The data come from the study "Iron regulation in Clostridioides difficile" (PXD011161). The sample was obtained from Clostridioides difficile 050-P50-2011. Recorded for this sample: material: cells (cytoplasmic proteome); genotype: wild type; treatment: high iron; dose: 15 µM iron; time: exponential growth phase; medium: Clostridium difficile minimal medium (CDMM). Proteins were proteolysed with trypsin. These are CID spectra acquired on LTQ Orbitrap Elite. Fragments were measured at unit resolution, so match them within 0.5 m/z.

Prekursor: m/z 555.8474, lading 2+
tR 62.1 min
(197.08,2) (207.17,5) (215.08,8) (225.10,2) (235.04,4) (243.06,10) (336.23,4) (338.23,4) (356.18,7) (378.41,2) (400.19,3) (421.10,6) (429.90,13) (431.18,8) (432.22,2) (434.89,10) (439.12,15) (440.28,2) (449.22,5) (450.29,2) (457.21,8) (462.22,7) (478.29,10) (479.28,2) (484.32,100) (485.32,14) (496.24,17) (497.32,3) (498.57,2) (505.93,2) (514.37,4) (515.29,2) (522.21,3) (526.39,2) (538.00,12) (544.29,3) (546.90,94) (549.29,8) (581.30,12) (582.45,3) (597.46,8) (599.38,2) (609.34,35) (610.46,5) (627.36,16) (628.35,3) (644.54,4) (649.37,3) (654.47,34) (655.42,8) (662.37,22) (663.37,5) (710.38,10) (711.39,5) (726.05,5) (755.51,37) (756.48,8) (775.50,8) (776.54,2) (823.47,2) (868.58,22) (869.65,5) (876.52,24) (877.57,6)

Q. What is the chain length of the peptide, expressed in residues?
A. 10 amino acid residues.

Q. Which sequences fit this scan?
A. EIITGIPVIR
Estimated probability: 0.99

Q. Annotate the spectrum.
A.
484.32 y4
597.46 y5
654.47 y6
755.51 y7
868.58 y8
434.89 y8²⁺
243.06 b2
356.18 b3
457.21 b4
514.37 b5
627.36 b6
823.47 b8
225.10 b2-H2O
338.23 b3-H2O
439.12 b4-H2O
496.24 b5-H2O
609.34 b6-H2O
215.08 a2
599.38 a6
546.90 p-H2O²⁺
485.32 y4 isotope
497.32 b5-H2O isotope
515.29 b5 isotope
610.46 b6-H2O isotope
628.35 b6 isotope
655.42 y6 isotope
756.48 y7 isotope
869.65 y8 isotope